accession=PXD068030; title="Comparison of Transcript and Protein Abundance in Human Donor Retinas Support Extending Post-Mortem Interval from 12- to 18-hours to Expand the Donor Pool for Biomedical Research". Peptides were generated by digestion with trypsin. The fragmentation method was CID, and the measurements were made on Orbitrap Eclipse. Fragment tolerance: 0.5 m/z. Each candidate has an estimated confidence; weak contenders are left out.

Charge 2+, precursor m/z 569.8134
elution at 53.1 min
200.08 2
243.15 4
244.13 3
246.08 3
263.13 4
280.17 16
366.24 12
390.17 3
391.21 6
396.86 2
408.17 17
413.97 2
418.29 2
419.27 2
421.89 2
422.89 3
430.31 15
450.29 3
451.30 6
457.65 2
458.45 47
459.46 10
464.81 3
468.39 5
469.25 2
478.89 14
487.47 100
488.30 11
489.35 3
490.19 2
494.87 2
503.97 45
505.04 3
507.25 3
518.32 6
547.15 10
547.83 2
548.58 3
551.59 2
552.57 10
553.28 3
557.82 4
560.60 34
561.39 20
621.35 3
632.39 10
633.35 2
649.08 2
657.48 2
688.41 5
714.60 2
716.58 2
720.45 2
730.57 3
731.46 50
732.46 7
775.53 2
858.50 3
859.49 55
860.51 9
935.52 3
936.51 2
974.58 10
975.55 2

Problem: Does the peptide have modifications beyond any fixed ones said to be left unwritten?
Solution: Yes, the peptide bears a TMTpro tag on the N-terminus.

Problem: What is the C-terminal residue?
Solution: F, that is, phenylalanine.

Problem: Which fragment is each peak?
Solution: 280.17 (y2 +NF); 408.17 (y3 +Q); 507.25 (y4 +V); 621.35 (y5 +N); 720.45 (y6 +V); 518.32 (b2 +[+304.2071]-NV); 632.39 (b3 +N); 731.46 (b4 +V); 859.49 (b5 +Q); 263.13 (y2-NH3); 390.17 (y3-H2O); 560.60 (prec-H2O(2+)); 633.35 (b3+i); 732.46 (b4+i); 860.51 (b5+i)

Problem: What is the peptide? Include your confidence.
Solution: [+304.2071]-NVNVQNF
Probability: 0.99
Other possibilities: none

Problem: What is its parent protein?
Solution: Alpha-actinin-3 (ACTN3, Q08043), residues 177 to 183 (shared; other genes: 1).

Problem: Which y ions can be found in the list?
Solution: y2, y3, y4, y5 and y6.

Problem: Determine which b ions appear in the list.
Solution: b2, b3, b4 and b5.